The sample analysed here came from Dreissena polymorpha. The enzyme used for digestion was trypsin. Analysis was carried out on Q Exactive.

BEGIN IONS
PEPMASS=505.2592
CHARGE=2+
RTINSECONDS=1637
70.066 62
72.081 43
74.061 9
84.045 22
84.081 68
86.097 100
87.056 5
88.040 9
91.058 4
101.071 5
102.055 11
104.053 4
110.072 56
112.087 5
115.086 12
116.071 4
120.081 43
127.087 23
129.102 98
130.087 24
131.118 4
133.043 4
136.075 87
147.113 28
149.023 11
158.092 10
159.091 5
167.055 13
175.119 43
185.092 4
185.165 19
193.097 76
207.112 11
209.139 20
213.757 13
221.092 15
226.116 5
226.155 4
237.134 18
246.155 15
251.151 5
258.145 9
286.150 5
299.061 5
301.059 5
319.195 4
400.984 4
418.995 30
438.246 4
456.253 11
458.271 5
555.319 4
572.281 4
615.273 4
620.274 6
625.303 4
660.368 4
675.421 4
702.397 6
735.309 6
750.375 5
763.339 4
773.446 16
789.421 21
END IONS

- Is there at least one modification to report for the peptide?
  No reportable modification.

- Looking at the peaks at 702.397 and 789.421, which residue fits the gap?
  Peak-to-peak difference 87.024; matches serine (S), residue mass 87.032.

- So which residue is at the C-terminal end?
  The residue is lysine (K).

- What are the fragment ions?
  147.113 (y1), 319.195 (y3), 456.253 (y4), 555.319 (y5), 702.397 (y6), 789.421 (y7), 221.092 (b2), 129.102 (y1-H2O), 130.087 (y1-NH3), 438.246 (y4-H2O), 193.097 (a2), 72.081 (immonium V), 74.061 (immonium T), 84.081 (immonium K-NH3), 110.072 (immonium H), 120.081 (immonium F), 136.075 (immonium Y)

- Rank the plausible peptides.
  GYSFVHTAK
Match confidence: 0.99